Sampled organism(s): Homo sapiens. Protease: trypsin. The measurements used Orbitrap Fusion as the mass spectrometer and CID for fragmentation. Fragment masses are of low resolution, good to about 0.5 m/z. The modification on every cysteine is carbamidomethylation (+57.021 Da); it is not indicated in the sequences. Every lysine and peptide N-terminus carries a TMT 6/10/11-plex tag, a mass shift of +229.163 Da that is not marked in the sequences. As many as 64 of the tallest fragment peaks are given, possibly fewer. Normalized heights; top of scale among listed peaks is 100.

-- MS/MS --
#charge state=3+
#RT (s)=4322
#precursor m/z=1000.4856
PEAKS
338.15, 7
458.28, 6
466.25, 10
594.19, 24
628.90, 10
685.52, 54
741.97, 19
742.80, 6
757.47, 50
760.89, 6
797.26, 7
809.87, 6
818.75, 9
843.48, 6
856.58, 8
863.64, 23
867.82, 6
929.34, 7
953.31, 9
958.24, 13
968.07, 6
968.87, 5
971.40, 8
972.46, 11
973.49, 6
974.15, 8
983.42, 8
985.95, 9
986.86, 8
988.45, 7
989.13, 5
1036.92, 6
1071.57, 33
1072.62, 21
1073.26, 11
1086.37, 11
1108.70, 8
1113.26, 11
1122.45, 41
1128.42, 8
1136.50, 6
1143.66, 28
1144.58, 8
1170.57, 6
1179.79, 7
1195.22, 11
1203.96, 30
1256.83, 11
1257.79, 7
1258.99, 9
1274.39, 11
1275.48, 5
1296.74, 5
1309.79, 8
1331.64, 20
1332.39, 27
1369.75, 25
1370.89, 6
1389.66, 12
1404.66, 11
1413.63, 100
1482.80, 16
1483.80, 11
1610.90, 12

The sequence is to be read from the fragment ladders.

With a charge of 3+, the precursor at m/z 1000.4856 amounts to 2998.435 Da as a neutral molecule.

The y series goes from the C-terminus, and its starting value is water plus a proton (19.018):
y2 338.15: +319.13 = a gap, perhaps R + Y
y3 466.25: +128.10 = Q
y4 594.19: +127.94 = Q
y5 757.47: +163.28 = Y
y6 856.58: +99.11 = V
y7 971.40: +114.82 = D
y8 1086.37: +114.97 = D
y9 1143.66: +57.29 = G
y10 1274.39: +130.73 = M
y11 1389.66: +115.27 = D
Intact peptide (MH+) less the final y ion: 1609.78 = residues not identified by this step

b series read N-terminus first; origin at a proton (1.007):
b? 843.48: +842.47 = residues not identified by this step
b? 972.46: +128.98 = E
b? 1071.57: +99.11 = V
b? 1128.42: +56.85 = G
b? 1256.83: +128.41 = Q
b? 1369.75: +112.92 = L/I
b? 1482.80: +113.05 = L/I
b? 1610.90: +128.10 = Q

Combined: <842.47>EVGQLLQDMGDDVYQQ<319.13>. These steps give only the mass of each gap. L = Leu or Ile.

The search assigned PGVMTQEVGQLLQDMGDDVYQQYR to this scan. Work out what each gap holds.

842.47 Da is [+229.1629]-PGVMTQ, whose residues add up to 842.452.
319.13 Da is YR, whose residues add up to 319.164.
Calculated mass 2998.437 Da; observed 2998.435 Da.

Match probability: 0.99
Ions assigned: {"y_2+": 338.15, "y_3+": 466.25, "y_4+": 594.19, "b_10++ or y_10-H2O++": 628.90, "b_11++": 685.52, "b_12++": 741.97, "y_5+": 757.47, "b_6+": 843.48, "y_6+": 856.58, "b_14++ or y_14-H2O++": 863.64, "y_7-H2O+": 953.31, "y_7+": 971.40, "b_7+": 972.46, "b_7+ iso1": 973.49, "b_8+": 1071.57, "y_8+": 1086.37, "b_19-H2O++": 1113.26, "b_19++": 1122.45, "b_9+": 1128.42, "y_9+": 1143.66, "y_9+ iso1": 1144.58, "b_20++": 1203.96, "b_10+": 1256.83, "b_10+ iso1": 1257.79, "y_21++ or b_21-H2O++": 1258.99, "y_10+": 1274.39, "y_10+ iso1": 1275.48, "b_22++": 1331.64, "b_11+": 1369.75, "b_11+ iso1": 1370.89, "y_11+": 1389.66, "b_23++": 1413.63, "b_12+": 1482.80, "b_12+ iso1": 1483.80, "b_13+": 1610.90}